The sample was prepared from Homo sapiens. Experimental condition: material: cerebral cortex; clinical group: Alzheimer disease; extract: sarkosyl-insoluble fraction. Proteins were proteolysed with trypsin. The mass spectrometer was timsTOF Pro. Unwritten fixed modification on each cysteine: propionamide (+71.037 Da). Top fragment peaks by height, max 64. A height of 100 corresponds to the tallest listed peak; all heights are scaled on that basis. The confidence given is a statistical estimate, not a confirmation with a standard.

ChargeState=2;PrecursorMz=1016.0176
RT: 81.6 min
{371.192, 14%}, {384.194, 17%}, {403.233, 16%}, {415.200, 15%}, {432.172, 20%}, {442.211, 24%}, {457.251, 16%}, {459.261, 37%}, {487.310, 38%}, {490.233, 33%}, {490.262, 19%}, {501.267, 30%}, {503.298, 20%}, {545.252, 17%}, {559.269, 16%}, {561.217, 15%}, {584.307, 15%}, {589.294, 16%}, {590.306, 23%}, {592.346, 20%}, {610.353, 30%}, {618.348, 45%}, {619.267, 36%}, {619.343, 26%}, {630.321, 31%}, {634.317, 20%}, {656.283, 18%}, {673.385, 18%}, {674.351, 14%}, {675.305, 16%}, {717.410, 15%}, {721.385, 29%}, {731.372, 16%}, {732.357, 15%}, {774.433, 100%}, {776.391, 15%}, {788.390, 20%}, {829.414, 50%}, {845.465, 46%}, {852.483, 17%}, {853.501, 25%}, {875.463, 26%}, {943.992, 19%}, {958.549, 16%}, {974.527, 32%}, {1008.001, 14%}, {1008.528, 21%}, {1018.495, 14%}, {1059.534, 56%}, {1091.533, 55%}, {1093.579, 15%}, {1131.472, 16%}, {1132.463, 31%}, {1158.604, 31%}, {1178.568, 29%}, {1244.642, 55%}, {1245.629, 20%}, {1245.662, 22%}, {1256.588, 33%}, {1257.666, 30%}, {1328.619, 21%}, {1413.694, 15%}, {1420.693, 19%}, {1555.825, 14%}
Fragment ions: 618.348 is y5; 717.410 is y6; 774.433 is y7; 845.465 is y8; 958.549 is y9; 1244.642 is y12; 559.269 is b5; 1413.694 is b14; 656.283 is b6-H2O
Peptide: IESTQDLGNDLAGVMALQR
Probability correct: 90%
Competing matches: nothing close
Mods: none
Elemental formula: C84H143N25O31S
Error: +5.1 ppm
Matched intensity: 20%
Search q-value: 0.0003
Protein's organism: Homo sapiens
Termini: one end was not made by the enzyme
Order taken from the database: I1-Q5, D6-L7, G8-D10, M15-R19